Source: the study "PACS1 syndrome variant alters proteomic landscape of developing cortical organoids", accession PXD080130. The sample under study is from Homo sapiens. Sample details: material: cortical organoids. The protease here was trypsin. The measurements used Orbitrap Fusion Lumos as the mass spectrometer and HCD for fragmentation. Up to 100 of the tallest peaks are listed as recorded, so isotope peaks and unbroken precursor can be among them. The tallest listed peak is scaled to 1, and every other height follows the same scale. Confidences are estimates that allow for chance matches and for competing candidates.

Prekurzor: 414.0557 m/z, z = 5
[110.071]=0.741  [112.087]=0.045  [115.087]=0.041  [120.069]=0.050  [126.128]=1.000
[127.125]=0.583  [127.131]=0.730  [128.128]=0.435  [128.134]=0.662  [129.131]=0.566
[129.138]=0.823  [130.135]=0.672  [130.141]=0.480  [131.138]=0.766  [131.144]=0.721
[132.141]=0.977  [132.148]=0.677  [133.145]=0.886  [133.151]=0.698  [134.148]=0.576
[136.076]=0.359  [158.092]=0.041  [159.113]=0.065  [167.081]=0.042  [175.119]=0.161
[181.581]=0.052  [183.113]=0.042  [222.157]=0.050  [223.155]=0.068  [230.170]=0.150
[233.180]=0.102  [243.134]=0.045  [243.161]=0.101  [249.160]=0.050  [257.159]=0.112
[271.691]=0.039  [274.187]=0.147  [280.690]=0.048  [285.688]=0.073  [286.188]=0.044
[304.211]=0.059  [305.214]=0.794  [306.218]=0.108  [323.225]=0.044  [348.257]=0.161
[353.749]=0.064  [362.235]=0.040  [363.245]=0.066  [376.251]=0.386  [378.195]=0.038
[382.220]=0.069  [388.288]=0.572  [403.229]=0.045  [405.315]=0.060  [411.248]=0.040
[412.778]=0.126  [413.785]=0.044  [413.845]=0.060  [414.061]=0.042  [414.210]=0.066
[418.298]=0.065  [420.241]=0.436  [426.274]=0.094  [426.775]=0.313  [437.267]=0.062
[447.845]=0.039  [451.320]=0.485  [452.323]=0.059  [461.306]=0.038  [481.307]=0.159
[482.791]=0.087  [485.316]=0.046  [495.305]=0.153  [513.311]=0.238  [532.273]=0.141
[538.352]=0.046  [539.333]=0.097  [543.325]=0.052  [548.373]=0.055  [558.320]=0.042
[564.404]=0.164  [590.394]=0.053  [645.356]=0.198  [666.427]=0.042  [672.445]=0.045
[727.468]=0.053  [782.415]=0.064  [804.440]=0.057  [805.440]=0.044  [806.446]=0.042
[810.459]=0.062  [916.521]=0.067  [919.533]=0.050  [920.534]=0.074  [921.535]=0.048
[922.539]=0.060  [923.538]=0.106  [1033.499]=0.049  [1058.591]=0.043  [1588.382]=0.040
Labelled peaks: 451.32 = y1, 304.21 = y2(2+), 353.75 = y3(2+), 482.79 = y5(2+), 539.33 = y6(2+), 420.24 = b1, 426.78 = b2(2+), 495.31 = b3(2+), 411.25 = b5(3+), 590.39 = y2-NH3, 110.07 = imm. H, 112.09 = imm. R-NH3, 305.21 = tag ion, 126.13 = reporter, 127.13 = reporter, 127.13 = reporter, 128.13 = reporter, 128.13 = reporter, 129.13 = reporter, 129.14 = reporter, 130.14 = reporter, 130.14 = reporter, 131.14 = reporter, 131.14 = reporter, 132.14 = reporter, 132.15 = reporter, 133.15 = reporter, 133.15 = reporter, 134.15 = reporter, 306.22 = tag ion isotope, 452.32 = y1 isotope
What it could be:
  [TMTpro]-DK[TMTpro]HIEEVRK[TMTpro] | 99%
Modified residues: a TMTpro tag on the N-terminus, a TMTpro tag on K2 and a TMTpro tag on K9
Monoisotopic mass: 2065.2466 Da
Precursor error: -2.1 ppm
Matched intensity: 71%
Bonds covered: 8 of 8
Precursor neutral mass: 2065.242 Da